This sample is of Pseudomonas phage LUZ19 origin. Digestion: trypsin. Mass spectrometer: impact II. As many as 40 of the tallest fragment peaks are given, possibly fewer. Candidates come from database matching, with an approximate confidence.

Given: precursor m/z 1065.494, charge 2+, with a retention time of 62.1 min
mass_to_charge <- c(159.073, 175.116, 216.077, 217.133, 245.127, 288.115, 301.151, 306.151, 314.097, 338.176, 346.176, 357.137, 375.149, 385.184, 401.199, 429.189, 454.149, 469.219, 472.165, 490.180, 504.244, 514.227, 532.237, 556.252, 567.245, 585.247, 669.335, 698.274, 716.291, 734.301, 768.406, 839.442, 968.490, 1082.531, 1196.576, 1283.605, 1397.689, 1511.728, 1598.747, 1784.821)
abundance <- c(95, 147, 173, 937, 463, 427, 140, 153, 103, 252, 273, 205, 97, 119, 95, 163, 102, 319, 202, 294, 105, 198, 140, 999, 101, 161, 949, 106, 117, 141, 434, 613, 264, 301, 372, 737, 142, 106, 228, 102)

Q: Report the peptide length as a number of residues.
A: It has 19 residues.

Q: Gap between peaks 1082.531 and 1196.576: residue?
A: The peaks are 114.045 apart, matching asparagine (N) with residue mass 114.043.

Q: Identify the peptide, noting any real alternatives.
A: MLTGESDLSNNEAVLSMYR
Confidence: 99%

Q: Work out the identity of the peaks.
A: 175.116 (y1), 338.176 (y2), 469.219 (y3), 556.252 (y4), 669.335 (y5), 768.406 (y6), 839.442 (y7), 968.490 (y8), 1082.531 (y9), 1196.576 (y10), 1283.605 (y11), 1511.728 (y13), 1598.747 (y14), 1784.821 (y16), 346.176 (b3), 532.237 (b5), 734.301 (b7), 385.184 (b4-H2O), 514.227 (b5-H2O), 716.291 (b7-H2O), 217.133 (a2), 504.244 (a5), 375.149 (int TGES), 401.199 (int LTGE)

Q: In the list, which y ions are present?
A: y1, y2, y3, y4, y5, y6, y7, y8, y9, y10, y11, y13, y14 and y16.

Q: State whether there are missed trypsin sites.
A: Missed cleavages: none.

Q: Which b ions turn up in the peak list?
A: b3, b5 and b7.

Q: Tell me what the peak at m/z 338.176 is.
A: m/z 338.176 is identified as y2, representing the last 2 residues (YR), charge 1+.